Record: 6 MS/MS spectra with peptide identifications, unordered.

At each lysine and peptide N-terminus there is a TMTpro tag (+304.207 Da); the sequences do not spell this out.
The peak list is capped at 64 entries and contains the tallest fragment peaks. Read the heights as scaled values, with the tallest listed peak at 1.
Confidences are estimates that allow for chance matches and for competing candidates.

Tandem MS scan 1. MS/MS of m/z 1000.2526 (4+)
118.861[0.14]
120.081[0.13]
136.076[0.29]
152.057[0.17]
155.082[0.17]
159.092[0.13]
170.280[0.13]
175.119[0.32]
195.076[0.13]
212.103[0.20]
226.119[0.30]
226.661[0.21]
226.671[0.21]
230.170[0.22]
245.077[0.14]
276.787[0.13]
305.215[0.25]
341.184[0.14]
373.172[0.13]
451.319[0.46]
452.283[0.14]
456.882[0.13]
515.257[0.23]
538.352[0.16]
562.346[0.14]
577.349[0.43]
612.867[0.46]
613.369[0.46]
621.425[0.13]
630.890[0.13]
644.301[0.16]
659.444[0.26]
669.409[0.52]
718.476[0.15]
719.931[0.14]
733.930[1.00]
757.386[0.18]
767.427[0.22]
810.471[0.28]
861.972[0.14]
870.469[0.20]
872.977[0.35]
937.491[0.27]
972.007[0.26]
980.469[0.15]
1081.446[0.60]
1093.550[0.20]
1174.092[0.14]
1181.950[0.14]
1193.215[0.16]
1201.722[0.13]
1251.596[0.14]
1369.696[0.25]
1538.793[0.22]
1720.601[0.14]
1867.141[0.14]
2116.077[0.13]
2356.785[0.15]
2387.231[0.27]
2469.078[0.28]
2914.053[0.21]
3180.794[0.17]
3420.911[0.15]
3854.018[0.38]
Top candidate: KMAVDALEYDESAEDANPAGALEEILENPER [fairly confident]
Annotated peaks: 733.930 = b(8)++; 669.409 = b(7)++; 613.369 = b(6)++ M+1; 612.867 = b(6)++; 577.349 = b(5)++; 872.977 = b(10)++; 175.119 = y(1); 226.119 = int. PAG; 136.076 = Y immonium; 937.491 = b(11)++; 972.007 = b(12)-H2O++; 1369.696 = y(12); 305.215 = whole tag; 515.257 = y(4); 870.469 = y(7); 757.386 = y(6); 644.301 = y(5); 1174.092 = b(16)++

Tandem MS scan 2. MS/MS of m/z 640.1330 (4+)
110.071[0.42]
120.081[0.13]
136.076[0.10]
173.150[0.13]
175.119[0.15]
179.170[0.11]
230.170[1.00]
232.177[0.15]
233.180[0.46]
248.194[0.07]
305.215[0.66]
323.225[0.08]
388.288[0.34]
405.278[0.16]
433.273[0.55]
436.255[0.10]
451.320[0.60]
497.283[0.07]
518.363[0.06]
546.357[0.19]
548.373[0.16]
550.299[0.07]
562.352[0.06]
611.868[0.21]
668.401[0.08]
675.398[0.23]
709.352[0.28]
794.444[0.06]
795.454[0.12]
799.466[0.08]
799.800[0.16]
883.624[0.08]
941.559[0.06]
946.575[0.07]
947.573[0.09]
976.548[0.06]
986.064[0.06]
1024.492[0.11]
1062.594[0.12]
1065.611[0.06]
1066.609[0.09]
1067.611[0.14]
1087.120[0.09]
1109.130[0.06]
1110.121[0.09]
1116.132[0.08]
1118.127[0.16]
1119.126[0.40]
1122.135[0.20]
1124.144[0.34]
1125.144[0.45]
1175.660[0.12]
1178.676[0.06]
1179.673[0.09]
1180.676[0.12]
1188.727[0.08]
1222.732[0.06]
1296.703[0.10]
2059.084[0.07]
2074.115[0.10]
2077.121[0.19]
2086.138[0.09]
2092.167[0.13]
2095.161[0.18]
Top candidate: QLEKDFSSMKK [confident]
Annotated peaks: 305.215 = whole tag; 451.320 = y(1); 433.273 = b(1); 675.398 = b(3); 611.868 = b(5)++; 546.357 = b(2); 405.278 = a(1); 120.081 = F immonium; 883.624 = y(2); 668.401 = y(6)++; 1188.727 = y(5); 1222.732 = b(5); 518.363 = a(2)

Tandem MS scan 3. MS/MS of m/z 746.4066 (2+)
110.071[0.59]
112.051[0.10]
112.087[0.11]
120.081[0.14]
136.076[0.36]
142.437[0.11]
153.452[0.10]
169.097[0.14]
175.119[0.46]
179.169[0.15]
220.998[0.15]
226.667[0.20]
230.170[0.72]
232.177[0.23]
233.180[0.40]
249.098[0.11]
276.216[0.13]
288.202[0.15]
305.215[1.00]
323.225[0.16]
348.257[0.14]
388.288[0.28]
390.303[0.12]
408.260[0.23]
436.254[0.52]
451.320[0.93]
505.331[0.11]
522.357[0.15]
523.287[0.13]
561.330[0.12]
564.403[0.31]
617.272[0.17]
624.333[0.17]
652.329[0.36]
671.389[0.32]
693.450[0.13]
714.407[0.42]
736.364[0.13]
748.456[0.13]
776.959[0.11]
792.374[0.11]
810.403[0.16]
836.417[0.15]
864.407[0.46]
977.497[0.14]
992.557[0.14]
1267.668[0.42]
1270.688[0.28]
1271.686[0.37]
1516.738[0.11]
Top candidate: MSEM[Oxidation]ELK [confident]
Annotated peaks: 305.215 = whole tag; 451.320 = y(1); 436.254 = b(1); 864.407 = b(5)-CH4SO; 714.407 = prec-CH4SO++; 652.329 = b(3); 564.403 = y(2); 408.260 = a(1); 624.333 = a(3); 992.557 = y(6)-CH4SO; 977.497 = b(6)-CH4SO; 523.287 = b(2); 693.450 = y(3)

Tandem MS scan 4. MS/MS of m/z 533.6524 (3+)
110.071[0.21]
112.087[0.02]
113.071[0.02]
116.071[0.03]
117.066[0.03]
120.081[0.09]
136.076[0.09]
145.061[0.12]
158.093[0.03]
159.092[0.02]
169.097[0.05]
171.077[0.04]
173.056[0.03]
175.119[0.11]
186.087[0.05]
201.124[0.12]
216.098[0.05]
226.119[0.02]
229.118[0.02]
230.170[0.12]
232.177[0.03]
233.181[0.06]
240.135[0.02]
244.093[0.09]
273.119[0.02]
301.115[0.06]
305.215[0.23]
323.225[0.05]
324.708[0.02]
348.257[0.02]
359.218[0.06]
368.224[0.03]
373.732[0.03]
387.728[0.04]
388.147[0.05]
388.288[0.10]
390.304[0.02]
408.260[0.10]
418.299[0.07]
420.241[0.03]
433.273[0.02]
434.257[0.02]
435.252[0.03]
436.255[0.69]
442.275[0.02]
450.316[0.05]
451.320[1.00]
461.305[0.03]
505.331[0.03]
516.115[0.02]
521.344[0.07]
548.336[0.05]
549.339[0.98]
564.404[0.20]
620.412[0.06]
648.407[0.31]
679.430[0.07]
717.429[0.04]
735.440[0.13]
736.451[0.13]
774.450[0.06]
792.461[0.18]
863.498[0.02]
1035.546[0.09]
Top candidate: MLVSGAGDIK [confident]
Annotated peaks: 451.320 = y(1); 549.339 = b(2); 436.255 = b(1); 648.407 = b(3); 305.215 = whole tag; 564.404 = y(2); 792.461 = b(5); 736.451 = y(4); 735.440 = b(4); 201.124 = int. DI-CO; 145.061 = int. SG; 408.260 = a(1); 244.093 = int. AGD; 1035.546 = b(8); 521.344 = a(2); 679.430 = y(3); 774.450 = b(5)-H2O; 301.115 = int. GAGD; 620.412 = a(3); 216.098 = int. SGA; 186.087 = int. GAG; 717.429 = b(4)-H2O; 117.066 = int. SG-CO; 173.056 = int. GD; 273.119 = int. SGAG; 863.498 = b(6); 229.118 = int. DI

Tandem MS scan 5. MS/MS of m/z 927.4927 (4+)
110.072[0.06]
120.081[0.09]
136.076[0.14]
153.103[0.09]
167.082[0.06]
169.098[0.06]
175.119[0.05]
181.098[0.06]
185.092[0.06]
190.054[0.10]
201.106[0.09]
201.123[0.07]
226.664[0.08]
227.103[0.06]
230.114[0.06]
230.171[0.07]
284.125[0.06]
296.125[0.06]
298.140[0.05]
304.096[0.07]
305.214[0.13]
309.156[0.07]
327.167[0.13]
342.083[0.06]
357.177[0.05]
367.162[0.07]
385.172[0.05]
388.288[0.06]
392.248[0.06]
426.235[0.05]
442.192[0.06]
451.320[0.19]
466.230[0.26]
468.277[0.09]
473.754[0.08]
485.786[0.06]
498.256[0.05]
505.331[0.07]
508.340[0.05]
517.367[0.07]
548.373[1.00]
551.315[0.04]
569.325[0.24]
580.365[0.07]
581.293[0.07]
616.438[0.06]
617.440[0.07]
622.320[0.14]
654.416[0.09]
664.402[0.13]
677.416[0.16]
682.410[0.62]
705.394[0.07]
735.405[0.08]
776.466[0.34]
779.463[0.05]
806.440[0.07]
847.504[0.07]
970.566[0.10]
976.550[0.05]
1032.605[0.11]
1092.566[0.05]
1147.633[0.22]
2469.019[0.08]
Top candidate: YTLPPGVDPTQVSSSLSPEGTLTVEAPMPK [fairly confident]
Annotated peaks: 548.373 = y(2); 682.410 = b(3); 776.466 = y(4); 466.230 = int. PPGVD; 569.325 = b(2); 1147.633 = b(8); 451.320 = y(1); 136.076 = Y immonium; 664.402 = b(3)-H2O; 305.214 = whole tag; 327.167 = int. PTQ; 1032.605 = b(7); 468.277 = b(1); 654.416 = a(3); 847.504 = y(5); 309.156 = int. PTQ-H2O; 201.123 = int. SL; 284.125 = int. PEG; 230.114 = int. TQ; 442.192 = int. DPTQ; 169.098 = int. AP; 227.103 = int. PE; 167.082 = int. SP-H2O; 185.092 = int. SP; 779.463 = b(4); 976.550 = y(6); 426.235 = int. PTQV; 498.256 = int. PEGTL; 385.172 = int. PEGT; 298.140 = int. EAP; 551.315 = b(2)-H2O

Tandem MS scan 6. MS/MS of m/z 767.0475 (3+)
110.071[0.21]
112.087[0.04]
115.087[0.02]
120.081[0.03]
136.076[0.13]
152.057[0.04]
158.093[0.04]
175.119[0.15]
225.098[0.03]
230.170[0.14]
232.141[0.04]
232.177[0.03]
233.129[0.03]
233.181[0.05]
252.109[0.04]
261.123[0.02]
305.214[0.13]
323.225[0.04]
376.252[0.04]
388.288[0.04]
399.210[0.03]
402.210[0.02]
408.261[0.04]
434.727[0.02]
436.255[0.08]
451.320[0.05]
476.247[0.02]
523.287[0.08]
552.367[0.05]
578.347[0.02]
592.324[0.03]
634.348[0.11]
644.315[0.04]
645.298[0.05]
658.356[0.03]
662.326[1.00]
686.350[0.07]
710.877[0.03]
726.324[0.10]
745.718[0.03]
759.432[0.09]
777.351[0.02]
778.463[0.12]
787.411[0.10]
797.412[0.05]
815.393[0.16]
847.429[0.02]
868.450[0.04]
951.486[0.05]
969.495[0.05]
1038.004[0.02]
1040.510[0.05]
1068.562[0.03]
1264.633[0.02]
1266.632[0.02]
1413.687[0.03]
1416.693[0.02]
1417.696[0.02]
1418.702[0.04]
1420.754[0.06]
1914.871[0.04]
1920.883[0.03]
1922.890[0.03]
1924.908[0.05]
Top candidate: MSYEPNKDPYGSM[Oxidation]R [fairly confident]
Annotated peaks: 662.326 = y(6)-CH4SO; 815.393 = b(4); 175.119 = y(1); 305.214 = whole tag; 136.076 = Y immonium; 787.411 = b(8)++; 726.324 = y(6); 759.432 = int. PNKD; 436.255 = b(1); 523.287 = b(2); 686.350 = b(3); 1420.754 = y(10)-CH4SO; 408.261 = a(1); 112.087 = R-NH3 immonium; 158.093 = y(1)-NH3; 745.718 = prec-CH4SO+++; 658.356 = a(3); 402.210 = y(4)-CH4SO; 777.351 = y(7)-CH4SO

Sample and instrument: Biological source: Homo sapiens. Sample details: strain: LNCaP; material: nuclear lysate. Digestion: trypsin. MS2 spectra: HCD, acquired on Orbitrap Exploris 480.